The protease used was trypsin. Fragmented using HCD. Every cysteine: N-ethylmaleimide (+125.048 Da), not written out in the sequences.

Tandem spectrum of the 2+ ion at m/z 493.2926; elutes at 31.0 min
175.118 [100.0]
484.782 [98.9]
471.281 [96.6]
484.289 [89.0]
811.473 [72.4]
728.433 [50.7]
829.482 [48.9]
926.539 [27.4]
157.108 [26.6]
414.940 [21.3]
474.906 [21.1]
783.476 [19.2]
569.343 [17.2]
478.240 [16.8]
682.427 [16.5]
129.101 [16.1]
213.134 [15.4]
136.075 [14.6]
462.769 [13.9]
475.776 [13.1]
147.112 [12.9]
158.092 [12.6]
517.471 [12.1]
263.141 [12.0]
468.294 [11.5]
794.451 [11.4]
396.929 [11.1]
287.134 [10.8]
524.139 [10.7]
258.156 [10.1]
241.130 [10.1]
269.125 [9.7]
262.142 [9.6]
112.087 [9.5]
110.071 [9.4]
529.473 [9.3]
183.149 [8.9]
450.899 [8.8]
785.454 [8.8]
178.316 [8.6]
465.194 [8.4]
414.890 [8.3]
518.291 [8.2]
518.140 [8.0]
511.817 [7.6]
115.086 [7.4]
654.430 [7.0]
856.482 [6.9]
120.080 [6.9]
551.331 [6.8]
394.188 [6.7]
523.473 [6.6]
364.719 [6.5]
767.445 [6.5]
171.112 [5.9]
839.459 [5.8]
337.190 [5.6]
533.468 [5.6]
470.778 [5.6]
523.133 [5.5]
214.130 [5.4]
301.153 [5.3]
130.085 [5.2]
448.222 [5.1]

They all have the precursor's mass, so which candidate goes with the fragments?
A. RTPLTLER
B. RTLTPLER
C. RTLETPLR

Answer A: RTPLTLER. A count of matched b and y ions gives 10 for A, 8 for B and 6 for C.

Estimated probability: 0.99
Marked peaks: y1 (175.118) | y4 (518.291) | y6 (728.433) | y6++ (364.719) | y7 (829.482) | b2 (258.156) | b4 (468.294) | b5 (569.343) | b6 (682.427) | b7 (811.473) | y1-H2O (157.108) | y1-NH3 (158.092) | y2-NH3 (287.134) | b2-NH3 (241.130) | b5-H2O (551.331) | b7-NH3 (794.451) | a6 (654.430) | a7 (783.476) | parent-H2O++ (484.289) | parent-NH3++ (484.782) | imm(R-NH3) (112.087)